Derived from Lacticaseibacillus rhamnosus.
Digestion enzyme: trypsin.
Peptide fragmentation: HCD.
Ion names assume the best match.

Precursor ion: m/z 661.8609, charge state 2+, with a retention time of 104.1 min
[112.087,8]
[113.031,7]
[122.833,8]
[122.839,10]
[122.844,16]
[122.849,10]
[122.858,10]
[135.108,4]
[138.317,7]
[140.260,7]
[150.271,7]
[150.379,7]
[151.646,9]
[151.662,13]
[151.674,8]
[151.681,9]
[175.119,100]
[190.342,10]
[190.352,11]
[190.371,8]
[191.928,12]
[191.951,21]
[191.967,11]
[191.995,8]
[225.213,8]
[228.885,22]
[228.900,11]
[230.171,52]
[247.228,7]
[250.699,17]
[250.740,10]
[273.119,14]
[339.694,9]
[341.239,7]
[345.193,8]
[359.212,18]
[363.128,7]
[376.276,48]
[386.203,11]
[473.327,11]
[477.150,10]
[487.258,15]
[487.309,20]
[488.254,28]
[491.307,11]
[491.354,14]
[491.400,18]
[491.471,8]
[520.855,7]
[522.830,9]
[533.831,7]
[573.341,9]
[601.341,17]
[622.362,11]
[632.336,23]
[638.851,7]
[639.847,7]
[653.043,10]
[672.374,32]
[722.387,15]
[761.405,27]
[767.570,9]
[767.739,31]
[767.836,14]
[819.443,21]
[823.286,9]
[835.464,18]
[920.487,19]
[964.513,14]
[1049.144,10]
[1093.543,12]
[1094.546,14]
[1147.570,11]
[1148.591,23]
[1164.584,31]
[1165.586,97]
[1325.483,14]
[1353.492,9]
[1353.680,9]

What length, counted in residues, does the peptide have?
Its length is 9 residues.

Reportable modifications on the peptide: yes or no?
Yes. What should be reported: a TMT 6/10/11-plex tag on the N-terminus.

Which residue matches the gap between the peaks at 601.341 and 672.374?
The distance between the peaks is 71.033, which fits the residue mass of alanine (A), 71.037.

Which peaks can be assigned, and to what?
y1 175.12
y6 722.39
y7 835.46
y8 964.51
b1 359.21
b2 488.25
b3 601.34
b4 672.37
b5 819.44
b6 920.49
b8 1148.59
y2-NH3 273.12
y3-NH3 386.20
y4-NH3 487.26
a3 573.34
R-NH3 immonium 112.09
intact tag 230.17

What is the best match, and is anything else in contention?
[TMT6plex]-EEIAFTLDR
Estimated confidence: 0.99
Alternatives: nothing close

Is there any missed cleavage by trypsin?
The peptide contains none.

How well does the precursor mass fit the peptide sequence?
The theoretical m/z is 661.8613, which gives an error of -0.6 ppm.